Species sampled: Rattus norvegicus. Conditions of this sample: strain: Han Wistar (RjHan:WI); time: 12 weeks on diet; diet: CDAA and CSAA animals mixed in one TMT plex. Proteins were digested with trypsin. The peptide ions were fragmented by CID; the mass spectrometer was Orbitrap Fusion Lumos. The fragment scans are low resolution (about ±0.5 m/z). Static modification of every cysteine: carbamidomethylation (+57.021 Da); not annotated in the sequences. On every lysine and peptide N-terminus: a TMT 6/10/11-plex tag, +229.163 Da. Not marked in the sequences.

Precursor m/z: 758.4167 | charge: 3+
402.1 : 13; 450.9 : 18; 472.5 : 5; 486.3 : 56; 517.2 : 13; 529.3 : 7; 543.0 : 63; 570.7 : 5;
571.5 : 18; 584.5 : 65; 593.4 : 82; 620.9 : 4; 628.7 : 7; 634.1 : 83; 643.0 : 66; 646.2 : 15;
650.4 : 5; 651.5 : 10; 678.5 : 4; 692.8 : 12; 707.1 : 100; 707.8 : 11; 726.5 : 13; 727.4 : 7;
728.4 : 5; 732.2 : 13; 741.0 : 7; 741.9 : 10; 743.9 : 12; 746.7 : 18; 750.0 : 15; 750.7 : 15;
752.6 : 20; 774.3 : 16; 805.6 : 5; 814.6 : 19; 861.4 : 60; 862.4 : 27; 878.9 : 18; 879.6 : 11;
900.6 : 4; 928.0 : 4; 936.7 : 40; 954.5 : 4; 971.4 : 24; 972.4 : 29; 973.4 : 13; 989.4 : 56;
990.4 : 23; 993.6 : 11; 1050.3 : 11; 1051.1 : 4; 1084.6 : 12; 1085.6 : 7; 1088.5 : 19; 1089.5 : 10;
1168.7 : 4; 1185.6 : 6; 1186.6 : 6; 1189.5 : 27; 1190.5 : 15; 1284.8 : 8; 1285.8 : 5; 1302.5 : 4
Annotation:
y3 +NLR 402.1
y4 +D 517.2
y5 +E 646.2
y6 +Q 774.3
y7 +S 861.4
y8 +Q 989.4
y9 +V 1088.5
y10 +T 1189.5
y11 +L 1302.5
b7 900.6
b7²⁺ 450.9
b8²⁺ +A 486.3
b9 +L 1084.6
b9²⁺ 543.0
b10 +T 1185.6
b10²⁺ 593.4
b11 +V 1284.8
b11²⁺ 643.0
b12²⁺ +Q 707.1
b13²⁺ +S 750.7
b14²⁺ +Q 814.6
b15²⁺ +E 878.9
b16²⁺ +D 936.7
b17²⁺ +N 993.6
b18²⁺ +L 1050.3
y8-NH3 972.4
y12-H2O²⁺ 678.5
b8-NH3 954.5
b10-NH3 1168.7
b10-H2O²⁺ 584.5
b11-H2O²⁺ 634.1
b13-NH3²⁺ or b13-H2O²⁺ 741.9
b8 or y8-H2O 971.4
precursor-H2O³⁺ 752.6
y7 isotope 862.4
y8-NH3 isotope 973.4
y8 isotope 990.4
b9 isotope 1085.6
y9 isotope 1089.5
y10 isotope 1190.5
b11 isotope 1285.8
Candidate peptides: {"RALTGTAALTVQSQEDNLR": 0.99}
Chemical formula: C92[13C]4H166N29[15N]O33 | Monoisotopic mass: 2272.2338 Da | Error: -2.4 ppm | Bonds covered: 12 of 18 | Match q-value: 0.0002 | Protein's organism: Rattus norvegicus | Neutral mass: 2272.228 Da | Order taken from the database: R1-A7